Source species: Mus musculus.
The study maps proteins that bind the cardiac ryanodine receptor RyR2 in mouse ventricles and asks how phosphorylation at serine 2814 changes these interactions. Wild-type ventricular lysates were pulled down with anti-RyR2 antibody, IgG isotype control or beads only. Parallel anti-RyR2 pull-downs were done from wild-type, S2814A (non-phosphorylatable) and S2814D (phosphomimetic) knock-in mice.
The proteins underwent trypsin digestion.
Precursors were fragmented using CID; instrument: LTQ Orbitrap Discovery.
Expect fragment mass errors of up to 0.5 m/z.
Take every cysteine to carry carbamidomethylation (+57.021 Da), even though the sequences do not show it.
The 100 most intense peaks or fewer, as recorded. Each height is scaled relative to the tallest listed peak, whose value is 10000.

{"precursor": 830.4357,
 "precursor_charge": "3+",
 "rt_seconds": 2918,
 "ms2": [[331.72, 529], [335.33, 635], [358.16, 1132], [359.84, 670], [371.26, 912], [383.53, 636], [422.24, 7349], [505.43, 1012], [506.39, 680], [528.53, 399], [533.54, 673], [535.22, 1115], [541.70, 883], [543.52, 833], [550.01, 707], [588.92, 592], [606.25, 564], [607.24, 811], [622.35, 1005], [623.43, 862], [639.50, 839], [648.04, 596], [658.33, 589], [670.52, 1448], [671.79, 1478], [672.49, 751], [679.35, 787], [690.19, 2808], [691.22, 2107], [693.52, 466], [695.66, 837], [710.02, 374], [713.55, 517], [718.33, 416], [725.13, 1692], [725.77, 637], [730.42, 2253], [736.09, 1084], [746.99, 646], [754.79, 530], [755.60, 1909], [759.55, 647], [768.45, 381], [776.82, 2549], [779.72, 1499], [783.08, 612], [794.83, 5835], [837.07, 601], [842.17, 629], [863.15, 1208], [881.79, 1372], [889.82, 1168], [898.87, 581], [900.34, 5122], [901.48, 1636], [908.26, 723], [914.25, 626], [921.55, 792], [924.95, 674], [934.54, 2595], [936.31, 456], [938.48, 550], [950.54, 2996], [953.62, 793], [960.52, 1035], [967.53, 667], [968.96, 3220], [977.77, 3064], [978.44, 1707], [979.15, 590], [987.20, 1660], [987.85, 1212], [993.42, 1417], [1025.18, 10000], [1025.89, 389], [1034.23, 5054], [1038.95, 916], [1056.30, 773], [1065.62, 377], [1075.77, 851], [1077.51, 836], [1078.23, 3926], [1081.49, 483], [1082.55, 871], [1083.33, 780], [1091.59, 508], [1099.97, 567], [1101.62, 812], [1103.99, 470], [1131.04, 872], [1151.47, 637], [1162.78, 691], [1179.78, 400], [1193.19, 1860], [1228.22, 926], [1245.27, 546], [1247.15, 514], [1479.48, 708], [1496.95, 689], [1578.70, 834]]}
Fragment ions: 422.24 [y3+ +SCR] | 535.22 [y4+ +I] | 622.35 [y5+ +S] | 936.31 [y8+ +DQA] | 993.42 [y9+ +G] | 695.66 [y13++] | 1065.62 [y20++] | 690.19 [b6+] | 987.20 [b9+ +PLS] | 898.87 [b17++] | 934.54 [b18++ +A] | 977.77 [b19++ +S] | 1034.23 [b20++ +I] | 1078.23 [b21++ +S] | 1082.55 [b10-H2O+] | 889.82 [b17-H2O++] | 968.96 [b19-H2O++] | 900.34 [b8+ or y17++]
Call: VLM(ox)TQTPLSLPVSLGDQASISCR
Match confidence: confident
Chemical formula: C105H181N29O36S2; Theoretical neutral mass: 2488.2665 Da; Mass error: +7.5 ppm; Intensity explained: 33%; Bond coverage: 11 of 22; Peptide ends: one end was not made by the enzyme; Residues the ladder does not order: V1-M3, T4-T6, P7-S9, P11-L14, D16-Q17, C22-R23